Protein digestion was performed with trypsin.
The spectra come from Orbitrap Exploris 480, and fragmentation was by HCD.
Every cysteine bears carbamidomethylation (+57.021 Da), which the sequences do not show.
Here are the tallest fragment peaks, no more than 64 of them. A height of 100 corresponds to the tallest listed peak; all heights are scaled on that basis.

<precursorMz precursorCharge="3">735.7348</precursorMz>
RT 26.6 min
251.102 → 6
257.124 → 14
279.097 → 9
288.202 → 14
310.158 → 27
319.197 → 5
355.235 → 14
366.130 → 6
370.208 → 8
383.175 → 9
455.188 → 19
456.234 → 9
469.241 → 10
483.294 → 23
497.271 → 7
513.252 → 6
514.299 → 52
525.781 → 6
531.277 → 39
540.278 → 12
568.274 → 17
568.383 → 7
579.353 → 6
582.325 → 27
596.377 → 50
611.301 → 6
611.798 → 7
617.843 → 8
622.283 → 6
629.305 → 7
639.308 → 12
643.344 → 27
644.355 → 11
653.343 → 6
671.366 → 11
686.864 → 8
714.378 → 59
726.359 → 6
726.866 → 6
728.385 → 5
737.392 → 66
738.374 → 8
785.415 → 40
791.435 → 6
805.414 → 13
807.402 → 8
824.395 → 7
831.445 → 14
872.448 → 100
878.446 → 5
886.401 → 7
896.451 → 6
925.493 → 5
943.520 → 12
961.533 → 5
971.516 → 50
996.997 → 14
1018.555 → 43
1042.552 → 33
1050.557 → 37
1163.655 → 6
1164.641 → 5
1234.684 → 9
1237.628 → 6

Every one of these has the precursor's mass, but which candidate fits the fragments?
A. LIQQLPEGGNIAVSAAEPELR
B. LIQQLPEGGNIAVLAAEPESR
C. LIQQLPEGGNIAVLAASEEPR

Candidate A. Matched b and y ions per candidate: 14 for A, 10 for B and 10 for C.

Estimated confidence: high
Peaks accounted for: int QQ (257.124); y2 (288.202); b3 (355.235); int IQQ (370.208); int PEGGN (455.188); b4 (483.294); y4-NH3 (497.271); y4 (514.299); int PEGGNI (568.274); a5 (568.383); b5-NH3 (579.353); b5 (596.377); y5 (643.344); y6 (714.378); y7 (785.415); y16++ (805.414); y8 (872.448); y9 (971.516); y10 (1042.552); b10 (1050.557); b12 (1234.684)